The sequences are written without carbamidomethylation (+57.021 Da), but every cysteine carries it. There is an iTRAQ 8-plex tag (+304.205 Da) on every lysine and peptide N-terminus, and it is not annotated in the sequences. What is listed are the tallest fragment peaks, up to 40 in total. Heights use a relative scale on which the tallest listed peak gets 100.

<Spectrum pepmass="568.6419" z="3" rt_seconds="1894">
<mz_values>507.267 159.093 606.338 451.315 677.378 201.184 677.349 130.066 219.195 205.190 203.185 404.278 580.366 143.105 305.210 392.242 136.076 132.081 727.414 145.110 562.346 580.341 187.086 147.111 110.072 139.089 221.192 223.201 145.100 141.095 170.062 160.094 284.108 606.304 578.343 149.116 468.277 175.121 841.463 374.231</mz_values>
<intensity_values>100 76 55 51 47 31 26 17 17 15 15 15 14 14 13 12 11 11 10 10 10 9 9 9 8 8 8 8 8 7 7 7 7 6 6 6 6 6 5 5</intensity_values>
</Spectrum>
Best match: SDVAWNFEK
Assignment confidence: 99%
PTMs: only the fixed ones; Error: -5.9 ppm; Bonds covered: 8 of 8; Protein: Glutathione peroxidase (GPX2, A0ABI7ZG21); Taxon: Felis catus; Neutral mass: 1702.904 Da; Order not shown by the fragments: none
Peak identities:
| m/z | ion |
|---|---|
| 159.09 | imm(W) |
| 305.21 | tag ion |
| 392.24 | b1 |
| 451.32 | y1 |
| 507.27 | b2 |
| 562.35 | y2-H2O |
| 578.34 | a3 |
| 580.37 | y2 |
| 606.34 | b3 |
| 677.38 | b4 |
| 727.41 | y3 |
| 841.46 | y4 |

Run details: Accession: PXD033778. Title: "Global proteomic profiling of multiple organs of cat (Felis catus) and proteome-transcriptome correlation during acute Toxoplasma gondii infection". Origin (species): Felis catus. The sample: time: 7 days post-infection. Proteolysis: trypsin. The mass spectrometer used for acquisition was TripleTOF 5600.